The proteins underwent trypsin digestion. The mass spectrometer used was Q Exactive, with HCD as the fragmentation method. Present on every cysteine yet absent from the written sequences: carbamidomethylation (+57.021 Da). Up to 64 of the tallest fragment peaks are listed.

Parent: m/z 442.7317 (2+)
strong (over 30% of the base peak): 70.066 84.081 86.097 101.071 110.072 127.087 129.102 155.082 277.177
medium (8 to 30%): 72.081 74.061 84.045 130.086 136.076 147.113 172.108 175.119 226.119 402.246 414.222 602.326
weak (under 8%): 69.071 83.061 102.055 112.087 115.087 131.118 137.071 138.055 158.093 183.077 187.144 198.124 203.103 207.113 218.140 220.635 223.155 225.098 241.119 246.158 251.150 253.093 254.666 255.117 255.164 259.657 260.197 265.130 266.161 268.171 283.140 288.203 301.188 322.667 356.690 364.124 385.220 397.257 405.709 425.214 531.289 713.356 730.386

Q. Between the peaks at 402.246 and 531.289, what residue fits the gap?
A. Peak-to-peak difference 129.043; matches glutamate (E), residue mass 129.043.

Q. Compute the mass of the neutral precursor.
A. 883.449 Da [(m/z − 1.00728) × 2].

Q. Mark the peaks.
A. 127.09 (a2), 70.07 (immonium P), 86.10 (immonium L/I), 101.07 (immonium Q), 155.08 (b2), 84.05 (immonium E-18), 175.12 (y1), 602.33 (y5), 226.12 (int. PQ), 414.22 (y7^2+), 402.25 (y3), 531.29 (y4), 356.69 (y6-18^2+), 102.06 (immonium E), 405.71 (y7-17^2+), 730.39 (y6), 283.14 (b3), 713.36 (y6-17), 158.09 (y1-17), 288.20 (y2), 198.12 (int. PQ-28), 137.07 (b2-18), 385.22 (y3-17), 265.13 (b3-18), 112.09 (immonium R-17)

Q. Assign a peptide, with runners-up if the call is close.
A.
#1 GPQAENIR	good